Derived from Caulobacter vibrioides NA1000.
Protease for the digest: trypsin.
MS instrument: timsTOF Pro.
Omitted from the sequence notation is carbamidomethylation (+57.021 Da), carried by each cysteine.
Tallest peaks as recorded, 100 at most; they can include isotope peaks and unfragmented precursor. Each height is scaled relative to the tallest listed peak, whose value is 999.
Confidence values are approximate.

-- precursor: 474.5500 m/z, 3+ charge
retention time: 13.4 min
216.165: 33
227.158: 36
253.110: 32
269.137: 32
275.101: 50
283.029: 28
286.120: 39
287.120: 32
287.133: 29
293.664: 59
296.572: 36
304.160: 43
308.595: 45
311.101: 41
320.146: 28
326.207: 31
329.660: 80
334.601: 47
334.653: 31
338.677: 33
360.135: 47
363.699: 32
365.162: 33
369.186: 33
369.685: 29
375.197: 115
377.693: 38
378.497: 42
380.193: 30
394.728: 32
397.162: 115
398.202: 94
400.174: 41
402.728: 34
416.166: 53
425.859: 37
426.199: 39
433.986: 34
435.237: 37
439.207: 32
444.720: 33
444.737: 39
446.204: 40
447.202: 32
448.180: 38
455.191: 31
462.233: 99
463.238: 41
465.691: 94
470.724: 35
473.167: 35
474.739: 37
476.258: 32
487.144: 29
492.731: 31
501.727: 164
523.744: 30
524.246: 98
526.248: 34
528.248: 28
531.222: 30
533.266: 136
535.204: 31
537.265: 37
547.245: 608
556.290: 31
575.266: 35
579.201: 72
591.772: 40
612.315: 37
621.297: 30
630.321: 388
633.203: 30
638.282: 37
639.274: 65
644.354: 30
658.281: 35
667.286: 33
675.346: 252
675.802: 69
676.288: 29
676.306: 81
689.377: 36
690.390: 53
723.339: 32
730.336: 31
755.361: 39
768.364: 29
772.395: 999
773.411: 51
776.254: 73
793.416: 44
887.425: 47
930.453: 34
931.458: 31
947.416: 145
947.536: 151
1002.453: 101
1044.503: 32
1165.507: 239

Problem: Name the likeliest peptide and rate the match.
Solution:
1. AGQYDDPKGDAER [99%]

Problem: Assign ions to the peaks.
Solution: 287.133 y2-NH3, 304.160 y2, 329.660 y6-NH3++, 375.197 y3, 377.693 y7-H2O++, 398.202 DPKG internal, 501.727 y9++, 547.245 y5, 638.282 y11-H2O++, 667.286 y12-NH3++, 675.346 y6, 675.802 y12++, 676.306 y12++ isotope, 755.361 y7-NH3, 772.395 y7, 887.425 y8, 1002.453 y9, 1165.507 y10

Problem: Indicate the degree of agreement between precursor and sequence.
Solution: Since the calculated m/z is 474.5479, the error works out to +4.4 ppm.